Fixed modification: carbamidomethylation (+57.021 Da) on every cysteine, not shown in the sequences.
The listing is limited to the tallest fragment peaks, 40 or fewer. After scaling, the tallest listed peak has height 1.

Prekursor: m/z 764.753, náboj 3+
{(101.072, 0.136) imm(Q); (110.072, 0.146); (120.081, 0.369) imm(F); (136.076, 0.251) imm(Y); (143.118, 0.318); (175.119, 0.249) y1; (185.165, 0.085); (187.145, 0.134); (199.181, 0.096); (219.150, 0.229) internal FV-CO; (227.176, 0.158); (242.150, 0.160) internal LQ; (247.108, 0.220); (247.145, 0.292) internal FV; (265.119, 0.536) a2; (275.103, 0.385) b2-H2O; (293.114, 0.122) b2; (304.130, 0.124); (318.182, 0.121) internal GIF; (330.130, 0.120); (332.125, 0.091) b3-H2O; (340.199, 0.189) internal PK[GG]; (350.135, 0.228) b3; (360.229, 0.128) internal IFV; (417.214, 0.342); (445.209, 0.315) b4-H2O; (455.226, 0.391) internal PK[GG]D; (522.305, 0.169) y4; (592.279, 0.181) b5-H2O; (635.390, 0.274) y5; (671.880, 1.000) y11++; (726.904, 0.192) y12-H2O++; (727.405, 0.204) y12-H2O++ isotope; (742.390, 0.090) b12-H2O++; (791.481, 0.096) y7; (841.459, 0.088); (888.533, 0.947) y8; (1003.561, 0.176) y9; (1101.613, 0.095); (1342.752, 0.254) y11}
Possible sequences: {"EYGIFVLQPK[GG]DPGVLSFLR": "99%"}
Formula: C108H166N26O29 | Monoisotopic mass: 2291.2314 Da | Intensity explained: 80% | Source protein: Telomerase protein component 1 (TEP1, Q99973) | Neutral mass: 2291.237 Da

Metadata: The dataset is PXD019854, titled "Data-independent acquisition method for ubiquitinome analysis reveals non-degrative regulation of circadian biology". Sample origin: Homo sapiens. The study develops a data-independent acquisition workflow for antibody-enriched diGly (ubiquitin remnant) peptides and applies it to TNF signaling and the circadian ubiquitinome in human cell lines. Conditions of this sample: strain: U2OS; material: cells; treatment: MG132 (proteasome inhibitor); dose: 10 µM; time: 4 h; medium: DMEM with 10% fetal bovine serum; extract: diGly (K-ε-GG) antibody enrichment; fraction: pool P2. The proteins had been digested by trypsin. Data were collected with HCD fragmentation on Q Exactive.